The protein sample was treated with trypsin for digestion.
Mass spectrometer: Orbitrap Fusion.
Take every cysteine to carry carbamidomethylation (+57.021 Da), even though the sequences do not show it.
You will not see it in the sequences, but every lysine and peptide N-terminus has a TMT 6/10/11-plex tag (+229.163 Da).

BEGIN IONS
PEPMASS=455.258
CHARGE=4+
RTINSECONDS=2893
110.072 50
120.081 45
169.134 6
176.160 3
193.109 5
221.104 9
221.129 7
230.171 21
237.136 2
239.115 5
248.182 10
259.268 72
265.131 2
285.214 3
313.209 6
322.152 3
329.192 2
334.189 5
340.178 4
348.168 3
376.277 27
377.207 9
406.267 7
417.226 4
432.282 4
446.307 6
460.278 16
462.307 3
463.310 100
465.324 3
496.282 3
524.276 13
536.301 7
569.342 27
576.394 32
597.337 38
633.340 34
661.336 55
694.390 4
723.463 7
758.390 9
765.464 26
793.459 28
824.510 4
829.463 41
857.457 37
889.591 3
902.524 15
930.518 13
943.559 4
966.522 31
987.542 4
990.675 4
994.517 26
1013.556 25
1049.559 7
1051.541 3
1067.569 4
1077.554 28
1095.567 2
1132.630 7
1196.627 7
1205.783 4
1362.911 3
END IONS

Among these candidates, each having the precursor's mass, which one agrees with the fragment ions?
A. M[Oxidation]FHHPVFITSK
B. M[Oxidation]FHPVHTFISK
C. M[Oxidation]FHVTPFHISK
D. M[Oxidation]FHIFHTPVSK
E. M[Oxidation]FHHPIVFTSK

The peptide is M[Oxidation]FHPVHTFISK (B).

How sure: confident, 99%
Peak annotations:
463.310,y2
661.336,b3
110.072,immonium H
120.081,immonium F
829.463,a5
597.337,b3-CH4SO
857.457,b5
633.340,a3
576.394,y3
966.522,a6
1077.554,b7-H2O
793.459,b5-CH4SO
376.277,y1
994.517,b6
230.171,tag ion
460.278,b2-CH4SO
524.276,b2
930.518,b6-CH4SO
758.390,b4
221.104,internal HT-H2O
377.207,b1
723.463,y4
239.115,internal HT
334.189,internal HPV
1067.569,a7
943.559,y6-H2O
694.390,b4-CH4SO
824.510,y5
496.282,a2
237.136,internal VH
1095.567,b7